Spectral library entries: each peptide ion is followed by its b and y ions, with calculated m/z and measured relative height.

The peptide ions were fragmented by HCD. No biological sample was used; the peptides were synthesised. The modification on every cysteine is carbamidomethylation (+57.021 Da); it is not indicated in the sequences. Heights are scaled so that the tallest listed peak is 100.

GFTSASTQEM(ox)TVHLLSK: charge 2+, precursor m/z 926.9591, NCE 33
147.11   36 [y1]
205.10   50 [b2]
234.14   67 [y2]
306.14   33 [b3]
347.23   65 [y3]
393.18   6 [b4]
460.31   47 [y4]
597.37   100 [y5]
695.36   22 [y12 2+]
696.44   11 [y6]
730.87   9 [y13 2+]
797.49   26 [y7]
824.91   9 [y15 2+]
944.52   24 [y8]
1073.57   30 [y9]
1201.62   18 [y10]
1302.67   24 [y11]
1389.70   38 [y12]
1393.61   6 [b13]
1460.74   10 [y13]
1506.69   7 [b14]
1547.77   11 [y14]

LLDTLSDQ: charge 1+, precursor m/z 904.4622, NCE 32
147.08   42 [y1]
227.18   83 [b2]
262.10   42 [y2]
342.20   79 [b3]
349.14   35 [y3]
443.25   100 [b4]
462.22   21 [y4]
556.33   15 [b5]

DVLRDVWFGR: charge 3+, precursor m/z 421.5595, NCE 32
175.12   16 [y1]
190.11   2 [y3 2+]
215.10   6 [b2]
232.14   20 [y2]
379.21   58 [y3]
468.25   10 [y7 2+]
484.29   9 [b4]
516.27   3 [b8 2+]
524.79   100 [y8 2+]
565.29   26 [y4]
574.32   3 [y9 2+]
599.31   33 [b5]
664.36   7 [y5]
698.38   17 [b6]
779.38   8 [y6]
884.46   3 [b7]

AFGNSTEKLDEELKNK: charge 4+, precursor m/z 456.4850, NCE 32
147.11   15 [y1]
219.11   28 [b2]
251.67   15 [y4 2+]
261.16   59 [y2]
276.13   2 [b3]
316.19   2 [y5 2+]
380.71   13 [y6 2+]
389.25   35 [y3]
438.23   12 [y7 2+]
449.58   3 [y11 3+]
478.59   12 [y12 3+]
494.77   16 [y8 2+]
502.33   34 [y4]
516.60   9 [y13 3+]
535.61   24 [y14 3+]
558.82   33 [y9 2+]
584.63   4 [y15 3+]
623.34   30 [y10 2+]
631.38   21 [y5]
673.86   45 [y11 2+]
717.38   100 [y12 2+]
760.42   23 [y6]
774.40   16 [y13 2+]
802.91   43 [y14 2+]
875.45   38 [y7]
876.44   12 [y15 2+]
988.53   32 [y8]
1116.63   10 [y9]
1245.67   3 [y10]